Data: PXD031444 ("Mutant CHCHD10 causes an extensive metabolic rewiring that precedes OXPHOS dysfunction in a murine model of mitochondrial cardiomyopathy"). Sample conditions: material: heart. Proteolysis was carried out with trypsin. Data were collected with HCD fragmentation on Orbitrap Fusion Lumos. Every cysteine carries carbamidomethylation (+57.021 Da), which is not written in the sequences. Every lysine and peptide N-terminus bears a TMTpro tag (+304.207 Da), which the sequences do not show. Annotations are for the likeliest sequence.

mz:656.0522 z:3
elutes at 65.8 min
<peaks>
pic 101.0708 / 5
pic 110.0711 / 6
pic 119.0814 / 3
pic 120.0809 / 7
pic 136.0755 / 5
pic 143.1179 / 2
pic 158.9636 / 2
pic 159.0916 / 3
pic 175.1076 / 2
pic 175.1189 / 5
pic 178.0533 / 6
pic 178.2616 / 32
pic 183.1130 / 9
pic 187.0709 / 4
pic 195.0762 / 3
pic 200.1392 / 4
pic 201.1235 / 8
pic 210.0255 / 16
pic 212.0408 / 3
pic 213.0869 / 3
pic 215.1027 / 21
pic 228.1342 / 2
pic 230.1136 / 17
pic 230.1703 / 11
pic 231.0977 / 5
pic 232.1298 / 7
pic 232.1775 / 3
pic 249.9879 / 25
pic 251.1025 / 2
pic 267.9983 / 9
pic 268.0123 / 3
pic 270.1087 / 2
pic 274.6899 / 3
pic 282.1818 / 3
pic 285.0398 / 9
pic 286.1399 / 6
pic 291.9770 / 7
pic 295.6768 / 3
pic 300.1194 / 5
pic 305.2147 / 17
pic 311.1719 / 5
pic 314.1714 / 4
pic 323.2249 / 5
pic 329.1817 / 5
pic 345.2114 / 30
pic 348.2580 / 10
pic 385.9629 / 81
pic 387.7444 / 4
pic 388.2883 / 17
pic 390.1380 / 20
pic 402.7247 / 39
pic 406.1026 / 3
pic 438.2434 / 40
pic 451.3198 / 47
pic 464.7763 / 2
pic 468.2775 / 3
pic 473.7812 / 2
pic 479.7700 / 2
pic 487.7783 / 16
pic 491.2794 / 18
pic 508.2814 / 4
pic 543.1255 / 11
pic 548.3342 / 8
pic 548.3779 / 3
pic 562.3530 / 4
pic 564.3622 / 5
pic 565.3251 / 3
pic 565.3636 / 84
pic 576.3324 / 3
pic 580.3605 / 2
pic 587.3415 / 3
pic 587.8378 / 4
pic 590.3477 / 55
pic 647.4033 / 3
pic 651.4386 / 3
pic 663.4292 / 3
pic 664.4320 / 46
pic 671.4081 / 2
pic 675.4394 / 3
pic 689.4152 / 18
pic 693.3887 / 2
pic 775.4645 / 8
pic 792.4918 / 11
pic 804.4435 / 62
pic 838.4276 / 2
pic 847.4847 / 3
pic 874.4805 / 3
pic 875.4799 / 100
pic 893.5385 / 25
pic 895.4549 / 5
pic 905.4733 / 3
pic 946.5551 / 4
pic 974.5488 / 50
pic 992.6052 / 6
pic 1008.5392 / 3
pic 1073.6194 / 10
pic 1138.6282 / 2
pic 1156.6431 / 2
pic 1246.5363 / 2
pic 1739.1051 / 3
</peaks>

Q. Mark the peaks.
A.
b(6)	875.4799
y(2)	565.3636
b(5)	804.4435
b(3)	590.3477
b(7)	974.5488
y(1)	451.3198
y(3)	664.4320
y(5)	893.5385
internal VD	215.1027
b(2)	491.2794
b(4)	689.4152
whole tag	305.2147
internal TQ	230.1136
y(4)	792.4918
b(8)	1073.6194
internal VT-H2O	183.1130
y(4)-NH3	775.4645
internal VT	201.1235
y(2)-NH3	548.3342
internal VDA	286.1399
y(6)	992.6052
internal VTQ	329.1817
internal VTQ-H2O	311.1719
imm Q	101.0708
a(7)	946.5551
internal VVD	314.1714
a(3)	562.3530
internal DA	187.0709
internal QV-CO	200.1392
a(6)	847.4847
y(3)-NH3	647.4033
b(4)-H2O	671.4081
internal QV	228.1342

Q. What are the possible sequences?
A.
  GEVVDAVVTQVNK, probability 99%

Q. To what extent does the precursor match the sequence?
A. m/z (calc) = 656.0537; error = -2.2 ppm.

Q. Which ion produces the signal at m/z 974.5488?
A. m/z 974.5488, ion b(7), the first 7 residues (GEVVDAV), charge 1+.

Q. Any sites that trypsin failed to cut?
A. None.